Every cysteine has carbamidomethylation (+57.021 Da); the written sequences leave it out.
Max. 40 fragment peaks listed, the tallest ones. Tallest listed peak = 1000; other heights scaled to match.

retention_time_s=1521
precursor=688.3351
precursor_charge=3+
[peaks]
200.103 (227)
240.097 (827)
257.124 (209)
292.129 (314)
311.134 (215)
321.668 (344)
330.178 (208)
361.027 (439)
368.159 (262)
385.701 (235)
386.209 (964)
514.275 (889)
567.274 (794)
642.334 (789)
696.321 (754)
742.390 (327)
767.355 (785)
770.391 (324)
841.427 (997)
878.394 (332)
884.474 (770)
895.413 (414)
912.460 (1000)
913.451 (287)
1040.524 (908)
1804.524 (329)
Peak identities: 567.27: y4; 696.32: y5 +E; 767.36: y6 +A; 895.41: y7 +Q; 386.21: b3 +RTQ; 514.28: b4 +Q; 642.33: b5 +Q; 321.67: b5 2+; 770.39: b6 +Q; 385.70: b6 2+; 841.43: b7 +A; 912.46: b8 +A; 1040.52: b9 +Q; 878.39: y7-NH3; 742.39: a6; 884.47: a8; 200.10: int QA; 257.12: int QQ; 292.13: int YQ
Best candidate: RTQQQQAAQQQAEYQEK
Confidence in the match: near certain, 99%
Alternatives: none found
Formula: C84H135N29O32 | Theoretical neutral mass: 2061.9828 Da | Precursor error: +0.3 ppm | Explained intensity: 82% | Bond coverage: 11 of 16 | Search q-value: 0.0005 | Residues whose order the peaks leave open: R1-Q3, Y14-K17

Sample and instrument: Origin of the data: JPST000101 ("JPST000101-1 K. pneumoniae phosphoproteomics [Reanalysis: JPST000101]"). Organism(s): Klebsiella pneumoniae. The sample: extract: phosphopeptide enrichment. For digestion, trypsin was used. Spectra were acquired on TripleTOF 5600.